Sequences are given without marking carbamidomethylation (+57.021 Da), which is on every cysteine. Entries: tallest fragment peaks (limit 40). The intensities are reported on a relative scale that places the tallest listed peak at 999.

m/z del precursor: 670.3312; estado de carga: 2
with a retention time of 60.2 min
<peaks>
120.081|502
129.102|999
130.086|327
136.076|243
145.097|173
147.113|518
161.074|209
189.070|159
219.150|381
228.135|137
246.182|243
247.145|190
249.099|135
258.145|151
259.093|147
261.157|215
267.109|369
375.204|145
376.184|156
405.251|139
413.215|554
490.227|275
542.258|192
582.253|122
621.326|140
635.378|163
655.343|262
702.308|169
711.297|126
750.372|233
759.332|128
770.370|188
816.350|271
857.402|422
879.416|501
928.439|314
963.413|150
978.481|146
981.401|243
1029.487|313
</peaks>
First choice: GMGSKEN(deam)FELVK, 80%
Observed mass: 1338.648 Da
Fragment annotation: 120.08 -> imm(F), 129.10 -> y1-H2O, 130.09 -> y1-NH3, 147.11 -> y1, 161.07 -> a2, 189.07 -> b2, 246.18 -> y2, 635.38 -> y5, 981.40 -> b9

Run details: Sample: Fusobacterium nucleatum subsp. nucleatum ATCC 23726. Sample details: strain: ATCC 23726; material: cells; genome: NZ_CP028109.1. The digest was prepared with trypsin. Setup: Orbitrap Fusion, HCD.